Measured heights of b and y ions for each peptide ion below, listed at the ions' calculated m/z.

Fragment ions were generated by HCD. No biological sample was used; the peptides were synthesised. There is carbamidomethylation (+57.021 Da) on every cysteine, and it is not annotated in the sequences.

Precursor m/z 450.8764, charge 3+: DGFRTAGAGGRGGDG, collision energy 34
[875.397,2] <y11+>
[776.369,2] <b8+>
[774.349,3] <y10+>
[705.331,30] <b7+>
[703.312,25] <y9+>
[648.310,6] <b6+>
[646.290,15] <y8+>
[638.295,4] <b14++>
[618.297,15] <y14++>
[589.787,24] <y13++>
[580.781,8] <b13++>
[577.273,9] <b5+>
[575.253,100] <y7+>
[552.271,4] <b12++>
[523.760,1] <b11++>
[518.232,19] <y6+>
[516.253,13] <y12++>
[476.225,6] <b4+>
[461.210,2] <y5+>
[353.169,1] <b7++>
[323.649,3] <y8++>
[305.109,2] <y4+>
[288.130,4] <y7++>
[191.066,4] <y2+>
[173.056,8] <b2+>

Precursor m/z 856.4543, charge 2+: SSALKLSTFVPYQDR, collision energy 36
[1466.800,1] <y12+>
[1353.716,24] <y11+>
[1225.621,83] <y10+>
[1112.537,100] <y9+>
[1025.505,31] <y8+>
[924.457,23] <y7+>
[777.389,24] <y6+>
[687.404,4] <b7+>
[678.321,69] <y5+>
[677.362,3] <y11++>
[600.372,21] <b6+>
[581.268,3] <y4+>
[487.287,4] <b5+>
[418.204,4] <y3+>
[359.193,19] <b4+>
[290.146,3] <y2+>
[246.108,56] <b3+>
[175.119,36] <y1+>
[175.071,5] <b2+>

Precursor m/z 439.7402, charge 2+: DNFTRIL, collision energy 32
[649.403,100] <y5+>
[634.294,10] <b5+>
[502.335,87] <y4+>
[401.287,44] <y3+>
[245.186,8] <y2+>
[230.077,40] <b2+>
[132.102,16] <y1+>

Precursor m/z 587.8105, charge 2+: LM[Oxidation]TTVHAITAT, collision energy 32
[1061.530,6] <y10+>
[1055.555,6] <b10+>
[984.518,18] <b9+>
[914.494,38] <y9+>
[883.471,46] <b8+>
[813.446,6] <y8+>
[770.387,92] <b7+>
[712.399,4] <y7+>
[699.349,30] <b6+>
[613.330,20] <y6+>
[562.291,10] <b5+>
[528.281,6] <b10++>
[492.763,24] <b9++>
[463.222,6] <b4+>
[442.239,16] <b8++>
[385.697,100] <b7++>
[362.174,12] <b3+>
[350.178,80] <b6++>
[292.150,16] <y3+>
[261.127,86] <b2+>
[191.103,48] <y2+>
[120.066,90] <y1+>

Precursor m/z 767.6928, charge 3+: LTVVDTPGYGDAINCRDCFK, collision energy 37
[1672.721,11] <y14+>
[1575.668,15] <y13+>
[1518.646,8] <y12+>
[1355.583,36] <y11+>
[1298.562,10] <y10+>
[1183.535,45] <y9+>
[1112.498,18] <y8+>
[999.414,46] <y7+>
[994.435,7] <y17++>
[944.901,6] <y16++>
[887.388,21] <y15++>
[885.371,16] <y6+>
[836.864,100] <y14++>
[788.338,21] <y13++>
[759.827,18] <y12++>
[725.340,9] <y5+>
[678.295,15] <y11++>
[649.784,3] <y10++>
[592.271,14] <y9++>
[569.239,6] <y4+>
[454.212,25] <y3+>
[413.276,3] <b4+>
[314.207,6] <b3+>
[294.181,17] <y2+>
[215.139,53] <b2+>
[147.113,21] <y1+>